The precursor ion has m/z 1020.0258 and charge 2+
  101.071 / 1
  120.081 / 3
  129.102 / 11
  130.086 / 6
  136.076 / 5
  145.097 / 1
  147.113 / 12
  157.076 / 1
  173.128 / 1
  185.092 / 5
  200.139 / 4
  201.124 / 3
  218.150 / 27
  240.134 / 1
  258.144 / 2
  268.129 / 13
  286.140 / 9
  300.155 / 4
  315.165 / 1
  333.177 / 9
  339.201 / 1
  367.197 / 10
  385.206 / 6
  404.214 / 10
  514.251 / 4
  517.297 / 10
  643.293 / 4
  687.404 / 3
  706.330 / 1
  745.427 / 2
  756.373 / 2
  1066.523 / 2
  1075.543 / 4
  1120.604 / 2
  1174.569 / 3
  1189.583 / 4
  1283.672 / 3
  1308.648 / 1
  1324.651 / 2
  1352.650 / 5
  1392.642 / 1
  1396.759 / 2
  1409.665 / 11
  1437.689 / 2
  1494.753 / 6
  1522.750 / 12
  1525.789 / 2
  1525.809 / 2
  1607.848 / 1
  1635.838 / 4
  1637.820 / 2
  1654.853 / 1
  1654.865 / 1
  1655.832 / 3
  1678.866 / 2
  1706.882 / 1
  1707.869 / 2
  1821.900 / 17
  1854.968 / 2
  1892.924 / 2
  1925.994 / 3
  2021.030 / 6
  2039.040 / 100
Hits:
* (ac)-AATVEELYRNYGILADAK [99%]
Mods: acetylation on the N-terminus
Formula: C91H143N23O30
Share of listed intensity explained: 91%
Bond coverage: 17 of 17
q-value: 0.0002
From protein: Apoptosis inhibitor 5 (api5, R4GDP5)
Protein's organism: Danio rerio
Observed mass: 2038.037 Da
Order taken from the database: none
Peak annotations:
  101.071 / 1 = ?
  120.081 / 3 = ?
  129.102 / 11 = y1-H2O
  130.086 / 6 = y1-NH3
  136.076 / 5 = Y immonium
  145.097 / 1 = ?
  147.113 / 12 = y1
  157.076 / 1 = ?
  173.128 / 1 = ?
  185.092 / 5 = b2
  200.139 / 4 = y2-H2O
  201.124 / 3 = y2-NH3
  218.150 / 27 = y2
  240.134 / 1 = ?
  258.144 / 2 = a3
  268.129 / 13 = b3-H2O
  286.140 / 9 = b3
  300.155 / 4 = LAD internal
  315.165 / 1 = y3-H2O
  333.177 / 9 = y3
  339.201 / 1 = ?
  367.197 / 10 = b4-H2O
  385.206 / 6 = b4
  404.214 / 10 = y4
  514.251 / 4 = b5
  517.297 / 10 = y5
  643.293 / 4 = b6
  687.404 / 3 = y7
  706.330 / 1 = ?
  745.427 / 2 = ?
  756.373 / 2 = b7
  1066.523 / 2 = ?
  1075.543 / 4 = b9
  1120.604 / 2 = y10
  1174.569 / 3 = ?
  1189.583 / 4 = b10
  1283.672 / 3 = y11
  1308.648 / 1 = ?
  1324.651 / 2 = a11
  1352.650 / 5 = b11
  1392.642 / 1 = b12-NH3
  1396.759 / 2 = y12
  1409.665 / 11 = b12
  1437.689 / 2 = ?
  1494.753 / 6 = a13
  1522.750 / 12 = b13
  1525.789 / 2 = ?
  1525.809 / 2 = y13
  1607.848 / 1 = a14
  1635.838 / 4 = b14
  1637.820 / 2 = y14-NH3
  1654.853 / 1 = y14
  1654.865 / 1 = ?
  1655.832 / 3 = ?
  1678.866 / 2 = ?
  1706.882 / 1 = b15
  1707.869 / 2 = ?
  1821.900 / 17 = b16
  1854.968 / 2 = y16
  1892.924 / 2 = b17
  1925.994 / 3 = y17
  2021.030 / 6 = ?
  2039.040 / 100 = precursor

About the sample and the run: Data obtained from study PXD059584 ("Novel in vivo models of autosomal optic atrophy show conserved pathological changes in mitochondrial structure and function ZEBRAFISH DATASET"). Source organism: Danio rerio. Recorded for this sample: material: larval heads. The protease used was trypsin. Measured on Q Exactive. The peak lists were processed by MaxQuant, which moves fragments of known charge to their 1+ m/z.